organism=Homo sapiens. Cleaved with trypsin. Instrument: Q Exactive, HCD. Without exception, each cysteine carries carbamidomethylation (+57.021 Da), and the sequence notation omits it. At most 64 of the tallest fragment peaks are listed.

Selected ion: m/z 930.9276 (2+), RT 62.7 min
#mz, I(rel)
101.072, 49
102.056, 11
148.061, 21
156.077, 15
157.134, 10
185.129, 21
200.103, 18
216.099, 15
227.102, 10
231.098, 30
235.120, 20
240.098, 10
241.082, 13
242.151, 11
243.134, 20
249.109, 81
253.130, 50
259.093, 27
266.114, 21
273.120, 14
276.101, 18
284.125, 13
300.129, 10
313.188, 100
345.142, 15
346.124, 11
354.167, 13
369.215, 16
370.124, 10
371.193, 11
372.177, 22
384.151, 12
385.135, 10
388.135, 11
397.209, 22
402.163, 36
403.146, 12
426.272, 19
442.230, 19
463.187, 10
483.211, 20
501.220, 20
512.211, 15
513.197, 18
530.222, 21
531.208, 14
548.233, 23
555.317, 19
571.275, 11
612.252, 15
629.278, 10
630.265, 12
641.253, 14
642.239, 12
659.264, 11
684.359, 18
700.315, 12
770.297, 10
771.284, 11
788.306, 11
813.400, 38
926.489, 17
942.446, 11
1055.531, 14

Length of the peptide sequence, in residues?
Number of residues: 16.

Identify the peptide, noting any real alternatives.
1. IAQLEEELEEEQGNTE (confidence 99%)

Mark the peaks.
ion	m/z
imm(Q)	101.072
imm(E)	102.056
y1	148.061
a2	157.134
b2	185.129
internal AQ	200.103
internal NT	216.099
y2-H2O	231.098
internal EE-H2O	241.082
internal QL	242.151
internal LE	243.134
y2	249.109
internal EE	259.093
internal GNT	273.120
internal QGN	300.129
b3	313.188
y3-H2O	345.142
y3-NH3	346.124
internal LEE-H2O	354.167
internal EEE-H2O	370.124
internal QLE	371.193
internal LEE	372.177
internal EEE	388.135
y4-H2O	402.163
y4-NH3	403.146
b4	426.272
internal AQLE	442.230
internal LEEE	501.220
y5-H2O	530.222
y5-NH3	531.208
y5	548.233
b5	555.317
y6-H2O	659.264
b6	684.359
y7-H2O	788.306
b7	813.400
b8	926.489
b9	1055.531

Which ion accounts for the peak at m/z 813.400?
m/z: 813.400 | Ion: b7 | Description: the first 7 residues (IAQLEEE), charge 1+